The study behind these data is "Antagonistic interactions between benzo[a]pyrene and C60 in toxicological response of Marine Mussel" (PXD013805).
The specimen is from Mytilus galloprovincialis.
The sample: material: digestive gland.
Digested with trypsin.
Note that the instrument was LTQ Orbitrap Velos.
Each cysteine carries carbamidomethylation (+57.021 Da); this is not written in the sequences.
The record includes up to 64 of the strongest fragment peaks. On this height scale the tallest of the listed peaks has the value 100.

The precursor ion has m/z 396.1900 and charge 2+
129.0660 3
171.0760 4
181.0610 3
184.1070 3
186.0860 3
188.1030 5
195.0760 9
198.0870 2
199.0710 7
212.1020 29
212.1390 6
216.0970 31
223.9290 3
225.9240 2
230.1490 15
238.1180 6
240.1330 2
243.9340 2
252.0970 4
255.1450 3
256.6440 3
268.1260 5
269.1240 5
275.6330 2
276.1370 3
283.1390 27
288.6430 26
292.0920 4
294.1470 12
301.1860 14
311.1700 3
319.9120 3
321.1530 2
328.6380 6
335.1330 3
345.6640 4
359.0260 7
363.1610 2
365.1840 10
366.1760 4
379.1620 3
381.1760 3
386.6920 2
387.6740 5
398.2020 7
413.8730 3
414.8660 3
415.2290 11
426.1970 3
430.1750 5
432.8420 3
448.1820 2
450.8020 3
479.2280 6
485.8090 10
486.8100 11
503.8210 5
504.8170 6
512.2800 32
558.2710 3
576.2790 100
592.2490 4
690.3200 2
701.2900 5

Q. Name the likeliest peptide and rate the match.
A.
- TNPNAM(ox)K | very strong, 98%

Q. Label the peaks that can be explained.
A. 184.11 is internal NP-CO; 186.09 is internal NA; 188.10 is a2+; 198.09 is b2-H2O+; 199.07 is b2-NH3+; 212.10 is internal NP; 216.10 is b2+; 230.15 is y2-CH4SO+; 256.64 is y5-CH4SO++; 276.14 is y2-H2O+; 283.14 is internal PNA; 288.64 is y5++; 294.15 is y2+; 301.19 is y3-CH4SO+; 345.66 is y6++; 365.18 is y3+; 387.67 is prec-NH3++; 415.23 is y4-CH4SO+; 430.18 is internal PNAM(ox); 479.23 is y4+; 512.28 is y5-CH4SO+; 576.28 is y5+; 690.32 is y6+

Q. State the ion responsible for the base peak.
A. The m/z 576.2790 peak is y5+, meaning the last 5 residues (PNAMK), charge 1+.

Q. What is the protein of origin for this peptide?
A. phosphoenolpyruvate carboxykinase (GTP) (MGAL_10B018446, A0A8B6CG53), residues 366 to 372.

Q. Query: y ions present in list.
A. y2, y3, y4, y5 and y6.